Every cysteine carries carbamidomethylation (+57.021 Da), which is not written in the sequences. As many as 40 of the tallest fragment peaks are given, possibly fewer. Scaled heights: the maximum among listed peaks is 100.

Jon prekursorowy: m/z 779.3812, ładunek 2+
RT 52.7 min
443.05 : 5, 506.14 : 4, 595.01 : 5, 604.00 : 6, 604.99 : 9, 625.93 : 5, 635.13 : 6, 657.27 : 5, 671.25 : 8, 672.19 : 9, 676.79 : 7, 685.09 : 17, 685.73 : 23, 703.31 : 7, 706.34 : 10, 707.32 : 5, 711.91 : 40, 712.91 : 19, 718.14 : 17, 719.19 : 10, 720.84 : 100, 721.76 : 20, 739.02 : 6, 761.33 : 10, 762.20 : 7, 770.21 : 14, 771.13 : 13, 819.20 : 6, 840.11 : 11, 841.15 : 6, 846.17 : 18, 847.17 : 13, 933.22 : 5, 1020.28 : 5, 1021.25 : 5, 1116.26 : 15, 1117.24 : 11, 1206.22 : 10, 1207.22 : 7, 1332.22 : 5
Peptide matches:
1. RVDSFIQSSGEYAV | high, 99%
Calculated mass: 1556.7471 Da | Mass error: +0.5 ppm | Neutral mass: 1556.748 Da | Order not shown by the fragments: R1-F5, G10-E11
What each peak is:
720.84  b13²⁺
711.91  y7
712.91  y7+i
846.17  b7
718.14  b6
685.09  b12²⁺
770.21  precursor-H2O²⁺
840.11  y8
719.19  b6+i
1206.22  b11
604.99  b5
1207.22  b11+i
841.15  y8+i
1020.28  b9
933.22  b8
1021.25  b9+i

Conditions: Cleaved with trypsin. The technique used to fragment the peptides was CID. Expect fragment mass errors of up to 0.5 m/z.